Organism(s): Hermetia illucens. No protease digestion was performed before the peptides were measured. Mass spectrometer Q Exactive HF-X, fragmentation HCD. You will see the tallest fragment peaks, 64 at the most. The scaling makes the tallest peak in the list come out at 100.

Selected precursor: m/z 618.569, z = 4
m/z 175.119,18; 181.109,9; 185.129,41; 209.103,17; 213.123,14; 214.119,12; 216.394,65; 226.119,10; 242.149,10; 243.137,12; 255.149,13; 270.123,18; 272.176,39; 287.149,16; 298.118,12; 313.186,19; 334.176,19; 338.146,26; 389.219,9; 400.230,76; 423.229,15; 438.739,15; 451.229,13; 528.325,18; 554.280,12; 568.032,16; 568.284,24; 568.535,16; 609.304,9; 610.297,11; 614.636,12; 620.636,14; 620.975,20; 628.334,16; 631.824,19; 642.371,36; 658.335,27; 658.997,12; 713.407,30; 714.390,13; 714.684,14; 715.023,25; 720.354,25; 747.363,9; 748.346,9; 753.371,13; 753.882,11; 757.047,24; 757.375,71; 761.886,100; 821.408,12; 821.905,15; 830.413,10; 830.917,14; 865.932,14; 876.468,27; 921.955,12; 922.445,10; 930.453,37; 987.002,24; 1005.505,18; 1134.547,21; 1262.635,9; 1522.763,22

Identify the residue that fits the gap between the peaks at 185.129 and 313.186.
The residue matching the gap of 128.057 is glutamine (Q), residue mass 128.059.

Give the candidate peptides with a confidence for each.
ALQWIEAHPYKEEYANKPQR
Posterior probability: 99%

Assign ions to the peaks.
175.119 -> y1, 400.230 -> y3, 528.325 -> y4, 642.371 -> y5, 713.407 -> y6, 876.468 -> y7, 438.739 -> y7(2+), 1005.505 -> y8, 1134.547 -> y9, 1262.635 -> y10, 631.824 -> y10(2+), 1522.763 -> y12, 761.886 -> y12(2+), 830.413 -> y13(2+), 865.932 -> y14(2+), 930.453 -> y15(2+), 620.636 -> y15(3+), 987.002 -> y16(2+), 658.335 -> y16(3+), 720.354 -> y17(3+), 185.129 -> b2, 313.186 -> b3, 753.371 -> y12-17(2+), 821.408 -> y13-18(2+), 821.905 -> y13-17(2+), 921.955 -> y15-17(2+), 181.109 -> internal-AH-28, 209.103 -> internal-AH, 226.119 -> internal-PQ, 242.149 -> internal-LQ, 338.146 -> internal-EAH, 389.219 -> internal-PYK, 451.229 -> internal-IEAH, 620.975 -> y15(3+) isotope, 830.917 -> y13(2+) isotope

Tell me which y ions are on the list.
y1, y3, y4, y5, y6, y7, y8, y9, y10, y12, y13, y14, y15, y16 and y17.

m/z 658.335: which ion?
Ion y16(3+) is the peak at m/z 658.335: the last 16 residues (IEAHPYKEEYANKPQR), charge 3+.

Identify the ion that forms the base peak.
m/z 761.886 = y12(2+); the last 12 residues (PYKEEYANKPQR), charge 2+.

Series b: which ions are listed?
b2 and b3.